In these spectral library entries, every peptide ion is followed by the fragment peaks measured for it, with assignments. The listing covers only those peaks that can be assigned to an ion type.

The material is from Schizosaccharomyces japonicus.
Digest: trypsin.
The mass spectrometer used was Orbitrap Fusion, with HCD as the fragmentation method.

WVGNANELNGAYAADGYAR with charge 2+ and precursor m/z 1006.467
258.162 / 351 <a2+>
466.244 / 514 <y4+>
511.236 / 116 <b5-NH3+>
528.259 / 138 <b5+>
581.273 / 268 <y5+>
625.269 / 100 <b6-NH3+>
652.308 / 390 <y6+>
723.345 / 479 <y7+>
754.323 / 205 <b7-NH3+>
771.349 / 163 <b7+>
886.408 / 610 <y8+>
957.451 / 239 <y9+>
997.969 / 304 <parent-NH3++>
1014.468 / 811 <y10+>
1128.513 / 999 <y11+>
1241.604 / 498 <y12+>
1370.637 / 173 <y13+>
ID confidence: almost certain, 99%